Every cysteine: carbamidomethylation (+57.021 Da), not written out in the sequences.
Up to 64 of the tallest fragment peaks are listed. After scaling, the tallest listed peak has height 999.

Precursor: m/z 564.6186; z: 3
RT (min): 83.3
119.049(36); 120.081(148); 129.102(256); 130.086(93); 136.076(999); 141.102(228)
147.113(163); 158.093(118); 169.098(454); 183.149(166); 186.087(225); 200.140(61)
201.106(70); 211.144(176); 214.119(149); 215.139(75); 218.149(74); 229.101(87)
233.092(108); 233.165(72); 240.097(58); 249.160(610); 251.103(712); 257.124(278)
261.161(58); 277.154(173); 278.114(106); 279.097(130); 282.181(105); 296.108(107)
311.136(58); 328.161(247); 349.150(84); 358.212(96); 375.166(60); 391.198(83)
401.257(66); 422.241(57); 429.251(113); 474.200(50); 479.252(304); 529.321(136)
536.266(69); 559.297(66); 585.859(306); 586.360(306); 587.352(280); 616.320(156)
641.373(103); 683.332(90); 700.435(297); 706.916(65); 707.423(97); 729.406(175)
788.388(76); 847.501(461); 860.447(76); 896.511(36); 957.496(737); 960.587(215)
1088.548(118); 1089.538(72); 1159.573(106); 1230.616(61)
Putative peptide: IYNAAAMPMLGHFQK
ID confidence: confident
Chemical formula: C77H118N20O19S2
Share of listed intensity explained: 46%
Backbone bonds with an ion: 12 of 14
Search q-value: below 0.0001
Protein match: Alanine--glyoxylate aminotransferase (NEMVEDRAFT_v1g112567, A7SBV0)
Observed mass: 1690.834 Da
Residues the ladder does not order: I1-Y2, F13-Q14
Fragment matches: {"imm. F": 120.08, "y1-H2O": 129.10, "y1-NH3": 130.09, "imm. Y": 136.08, "y1": 147.11, "internal AAA": 214.12, "a2": 249.16, "internal NAA": 257.12, "b2": 277.15, "internal NAAA": 328.16, "internal YNA": 349.15, "b3": 391.20, "y3": 422.24, "y8++": 479.25, "y9-NH3++": 536.27, "y4": 559.30, "y5": 616.32, "internal PMLGHF": 683.33, "y6": 729.41, "y7": 860.45, "y8": 957.50, "y9": 1088.55, "y10": 1159.57, "y11": 1230.62}

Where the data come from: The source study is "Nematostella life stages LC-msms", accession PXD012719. This one is from Nematostella vectensis. Enzyme: trypsin. The mass spectrometer used was Q Exactive, with HCD as the fragmentation method.